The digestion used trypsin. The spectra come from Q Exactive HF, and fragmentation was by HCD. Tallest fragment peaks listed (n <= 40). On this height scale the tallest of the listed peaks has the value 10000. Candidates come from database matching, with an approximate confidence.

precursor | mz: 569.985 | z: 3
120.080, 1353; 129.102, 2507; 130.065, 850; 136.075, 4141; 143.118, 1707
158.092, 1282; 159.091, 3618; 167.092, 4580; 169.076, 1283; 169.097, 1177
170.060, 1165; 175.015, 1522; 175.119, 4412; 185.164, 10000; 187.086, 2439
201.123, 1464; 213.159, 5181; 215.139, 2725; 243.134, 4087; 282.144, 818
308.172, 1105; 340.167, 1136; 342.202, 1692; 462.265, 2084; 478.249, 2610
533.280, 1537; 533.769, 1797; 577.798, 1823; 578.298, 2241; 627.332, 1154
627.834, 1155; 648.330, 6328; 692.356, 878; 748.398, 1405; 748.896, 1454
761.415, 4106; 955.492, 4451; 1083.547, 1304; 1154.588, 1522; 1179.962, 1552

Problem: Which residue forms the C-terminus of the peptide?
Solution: R, that is, arginine.

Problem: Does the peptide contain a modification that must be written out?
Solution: The answer is yes: carbamidomethylation on H8.

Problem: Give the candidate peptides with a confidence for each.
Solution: LVLEVAQH[Carbamidomethyl]LGESTVR - 90%

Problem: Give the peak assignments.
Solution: [(185.164, "a2"), (648.330, "y6"), (213.159, "b2"), (955.492, "y8"), (175.119, "y1"), (761.415, "y7"), (243.134, "LE internal"), (215.139, "LE-CO internal"), (478.249, "y8^2"), (578.298, "y10^2 iso1"), (462.265, "y4"), (577.798, "y10^2"), (533.769, "y9-NH3^2"), (342.202, "VLE internal"), (533.280, "y9-H2O^2"), (1154.588, "y10"), (201.123, "TV internal"), (748.896, "y13^2 iso1"), (748.398, "y13^2"), (1083.547, "y9"), (158.092, "y1-NH3"), (627.834, "y11^2 iso1"), (627.332, "y11^2"), (308.172, "H[Carbamidomethyl]L internal")]

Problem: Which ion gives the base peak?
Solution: The peak at m/z 185.164 is a2: the first 2 residues (LV), charge 1+, minus CO.